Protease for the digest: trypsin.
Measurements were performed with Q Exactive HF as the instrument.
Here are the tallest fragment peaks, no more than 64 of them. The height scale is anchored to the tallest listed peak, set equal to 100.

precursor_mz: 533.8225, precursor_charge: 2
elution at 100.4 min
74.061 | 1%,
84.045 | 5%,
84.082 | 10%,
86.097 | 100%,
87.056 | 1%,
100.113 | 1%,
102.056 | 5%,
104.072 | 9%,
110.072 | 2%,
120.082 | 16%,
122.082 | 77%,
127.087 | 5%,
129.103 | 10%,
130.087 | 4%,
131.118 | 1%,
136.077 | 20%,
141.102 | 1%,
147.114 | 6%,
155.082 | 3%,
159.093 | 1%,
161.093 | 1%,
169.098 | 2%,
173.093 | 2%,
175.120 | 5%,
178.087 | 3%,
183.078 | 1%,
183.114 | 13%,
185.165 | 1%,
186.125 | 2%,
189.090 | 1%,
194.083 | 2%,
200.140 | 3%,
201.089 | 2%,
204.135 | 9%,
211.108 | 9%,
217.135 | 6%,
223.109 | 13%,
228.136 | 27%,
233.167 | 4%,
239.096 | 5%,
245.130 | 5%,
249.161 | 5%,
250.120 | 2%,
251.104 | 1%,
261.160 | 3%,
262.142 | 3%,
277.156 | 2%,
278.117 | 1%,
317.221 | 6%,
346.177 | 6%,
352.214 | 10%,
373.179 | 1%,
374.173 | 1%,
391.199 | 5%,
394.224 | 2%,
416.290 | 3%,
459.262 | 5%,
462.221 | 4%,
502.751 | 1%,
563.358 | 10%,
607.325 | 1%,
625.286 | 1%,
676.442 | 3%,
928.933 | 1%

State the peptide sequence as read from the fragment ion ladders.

The precursor ion at m/z 533.8225 carries charge 2+, so its neutral mass is 1065.630 Da.

For the y series, read from the C-terminus and start from water plus a proton (19.018):
y1 147.114: +128.096 = K
y2 204.135: +57.021 = G
y3 317.221: +113.086 = L/I
y4 416.290: +99.069 = V
y5 563.358: +147.068 = F
y6 676.442: +113.084 = L/I
From the last y ion to the whole peptide (MH+): 390.20 = a gap that this step does not resolve

b ladder as read from the N-terminus, with a proton (1.007) as the base:
b2 228.136: +227.129 = possibly A + R, or L/I + N, or Q + V
b3 391.199: +163.063 = Y

What the steps support is [gap 227.129]YLFVLGK; they leave the rest open. Any L could be I.

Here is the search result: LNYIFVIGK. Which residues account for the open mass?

LN accounts for the 227.129 gap (calc. 227.127).
Its calculated mass is 1065.622 Da, and the precursor gives 1065.630.

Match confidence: 0.99
Identified fragments: 84.08 (imm K-NH3), 86.10 (imm L/I), 87.06 (imm N), 120.08 (imm F), 129.10 (y1-H2O), 130.09 (y1-NH3), 136.08 (imm Y), 147.11 (y1), 186.13 (y2-H2O), 200.14 (a2), 204.14 (y2), 211.11 (b2-NH3), 228.14 (b2), 233.17 (int. IF-CO), 249.16 (int. YI-CO), 250.12 (int. NY-CO), 261.16 (int. IF), 277.16 (int. YI), 278.12 (int. NY), 317.22 (y3), 374.17 (b3-NH3), 391.20 (b3), 416.29 (y4), 563.36 (y5), 676.44 (y6)